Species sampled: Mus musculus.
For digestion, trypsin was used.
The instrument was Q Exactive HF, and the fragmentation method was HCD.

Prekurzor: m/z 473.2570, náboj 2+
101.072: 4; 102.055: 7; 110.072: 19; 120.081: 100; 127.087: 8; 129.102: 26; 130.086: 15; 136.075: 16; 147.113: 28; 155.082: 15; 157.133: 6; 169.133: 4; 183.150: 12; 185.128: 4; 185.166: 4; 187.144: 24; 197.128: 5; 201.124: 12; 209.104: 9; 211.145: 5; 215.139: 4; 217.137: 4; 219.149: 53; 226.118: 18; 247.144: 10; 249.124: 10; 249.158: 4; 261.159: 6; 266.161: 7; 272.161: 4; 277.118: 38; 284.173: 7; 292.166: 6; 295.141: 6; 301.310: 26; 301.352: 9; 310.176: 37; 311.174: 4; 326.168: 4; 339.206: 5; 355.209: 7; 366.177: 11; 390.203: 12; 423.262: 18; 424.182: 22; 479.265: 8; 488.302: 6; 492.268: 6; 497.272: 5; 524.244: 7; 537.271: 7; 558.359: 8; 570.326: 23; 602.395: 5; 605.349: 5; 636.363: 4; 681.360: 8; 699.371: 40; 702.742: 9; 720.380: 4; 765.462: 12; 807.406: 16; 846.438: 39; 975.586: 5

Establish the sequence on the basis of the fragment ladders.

Charge 2+ and m/z 473.2570 put the neutral mass of the precursor at 944.499 Da.

Reading from the C-terminal end, the y series starts at water plus a proton (19.018):
y1 147.113: +128.095 = K
y2 310.176: +163.063 = Y
y3 423.262: +113.086 = L/I
y4 570.326: +147.064 = F
y5 699.371: +129.045 = E
y6 846.438: +147.067 = F
From the end of the y ladder to the whole peptide (MH+): 99.07 = V

The matching peptide is VFEFLYK; 944.501 Da is its calculated mass. These steps cannot tell L from I.

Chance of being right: 0.99
Peak assignments: imm E = 102.055, imm F = 120.081, y1-18 = 129.102, y1-17 = 130.086, imm Y = 136.075, y1 = 147.113, a2 = 219.149, b2 = 247.144, FE-28 internal = 249.124, FL internal = 261.159, FE internal = 277.118, y2-18 = 292.166, y2 = 310.176, EFL internal = 390.203, y3 = 423.262, FEFL internal = 537.271, y4 = 570.326, y5-18 = 681.360, y5 = 699.371, y6 = 846.438